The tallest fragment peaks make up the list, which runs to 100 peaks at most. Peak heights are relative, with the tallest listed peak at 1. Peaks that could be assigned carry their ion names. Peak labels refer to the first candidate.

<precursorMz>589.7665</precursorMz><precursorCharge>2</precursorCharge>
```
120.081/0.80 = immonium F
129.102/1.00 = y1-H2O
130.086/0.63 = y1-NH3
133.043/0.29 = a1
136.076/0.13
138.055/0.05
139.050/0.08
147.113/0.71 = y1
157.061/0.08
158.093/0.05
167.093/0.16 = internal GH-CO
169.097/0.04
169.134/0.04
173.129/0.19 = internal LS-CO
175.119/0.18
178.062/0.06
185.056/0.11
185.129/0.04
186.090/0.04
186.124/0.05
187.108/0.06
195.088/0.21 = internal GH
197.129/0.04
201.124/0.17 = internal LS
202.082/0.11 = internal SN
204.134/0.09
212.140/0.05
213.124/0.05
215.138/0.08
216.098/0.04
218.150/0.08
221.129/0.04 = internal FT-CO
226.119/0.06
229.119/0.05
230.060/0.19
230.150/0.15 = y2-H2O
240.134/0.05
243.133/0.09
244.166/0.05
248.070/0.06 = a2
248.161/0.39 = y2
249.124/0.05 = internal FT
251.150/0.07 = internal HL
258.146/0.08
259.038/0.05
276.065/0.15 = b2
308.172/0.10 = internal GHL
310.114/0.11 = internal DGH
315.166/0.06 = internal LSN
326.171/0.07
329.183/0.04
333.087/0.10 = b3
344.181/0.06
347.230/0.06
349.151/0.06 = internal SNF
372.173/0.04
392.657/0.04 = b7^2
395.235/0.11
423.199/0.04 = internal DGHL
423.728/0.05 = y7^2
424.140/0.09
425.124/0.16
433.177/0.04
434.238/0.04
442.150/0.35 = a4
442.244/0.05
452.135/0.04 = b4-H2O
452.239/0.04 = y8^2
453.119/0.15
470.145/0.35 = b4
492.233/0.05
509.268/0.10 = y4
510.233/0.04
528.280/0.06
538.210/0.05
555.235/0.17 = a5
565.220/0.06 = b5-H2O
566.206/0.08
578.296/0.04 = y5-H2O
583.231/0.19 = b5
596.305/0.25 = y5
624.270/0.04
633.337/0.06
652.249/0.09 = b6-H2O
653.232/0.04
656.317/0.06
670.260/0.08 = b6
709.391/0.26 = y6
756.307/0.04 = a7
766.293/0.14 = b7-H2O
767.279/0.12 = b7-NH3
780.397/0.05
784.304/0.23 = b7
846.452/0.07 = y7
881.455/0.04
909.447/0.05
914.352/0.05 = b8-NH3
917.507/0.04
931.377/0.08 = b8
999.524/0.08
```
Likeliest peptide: C(cam)DGHLSNFTK - confident
PTMs: carbamidomethylation on C1 | Monoisotopic mass: 1177.5186 Da | Error: -0.1 ppm | Matched intensity: 70% | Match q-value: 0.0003 | Source protein: Branched-chain amino acid transport system II carrier protein (brnQ, Q73LH4) | Species: Treponema denticola | Observed mass: 1177.518 Da | Residues the ladder does not order: C1-D2

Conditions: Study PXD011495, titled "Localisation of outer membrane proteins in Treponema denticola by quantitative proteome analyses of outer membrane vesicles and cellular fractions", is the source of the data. organism=Treponema denticola ATCC 35405. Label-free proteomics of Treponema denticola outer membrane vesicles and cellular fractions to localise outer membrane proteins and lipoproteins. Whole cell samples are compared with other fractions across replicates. Protease used: trypsin. Instrument = Q Exactive; fragmentation = HCD.